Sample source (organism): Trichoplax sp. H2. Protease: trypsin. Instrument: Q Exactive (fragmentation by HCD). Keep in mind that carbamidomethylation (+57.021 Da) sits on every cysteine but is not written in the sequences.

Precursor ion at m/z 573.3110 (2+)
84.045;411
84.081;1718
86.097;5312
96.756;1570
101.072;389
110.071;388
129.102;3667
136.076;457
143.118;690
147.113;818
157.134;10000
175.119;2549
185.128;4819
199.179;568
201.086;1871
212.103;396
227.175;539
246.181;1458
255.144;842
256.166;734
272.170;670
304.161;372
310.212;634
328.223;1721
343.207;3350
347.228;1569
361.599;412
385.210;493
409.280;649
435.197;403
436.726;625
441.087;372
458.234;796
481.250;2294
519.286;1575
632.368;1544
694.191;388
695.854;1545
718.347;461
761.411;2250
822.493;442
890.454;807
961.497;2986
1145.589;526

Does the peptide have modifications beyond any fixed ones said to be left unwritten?
No, there is none to report.

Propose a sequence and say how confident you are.
AIAEELSKER [firm, 99%]

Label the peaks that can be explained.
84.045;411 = imm E-H2O
84.081;1718 = imm K-NH3
86.097;5312 = imm L/I
96.756;1570 = ?
101.072;389 = ?
110.071;388 = ?
129.102;3667 = ?
136.076;457 = ?
143.118;690 = ?
147.113;818 = ?
157.134;10000 = a2
175.119;2549 = y1
185.128;4819 = b2
199.179;568 = ?
201.086;1871 = int AE
212.103;396 = ?
227.175;539 = ?
246.181;1458 = ?
255.144;842 = ?
256.166;734 = b3
272.170;670 = ?
304.161;372 = y2
310.212;634 = ?
328.223;1721 = ?
343.207;3350 = ?
347.228;1569 = ?
361.599;412 = ?
385.210;493 = b4
409.280;649 = ?
435.197;403 = ?
436.726;625 = y7-H2O++
441.087;372 = ?
458.234;796 = ?
481.250;2294 = y8++
519.286;1575 = y4
632.368;1544 = y5
694.191;388 = ?
695.854;1545 = ?
718.347;461 = ?
761.411;2250 = y6
822.493;442 = ?
890.454;807 = y7
961.497;2986 = y8
1145.589;526 = ?

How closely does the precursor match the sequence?
The computed m/z is 573.3117; the error is therefore -1.2 ppm.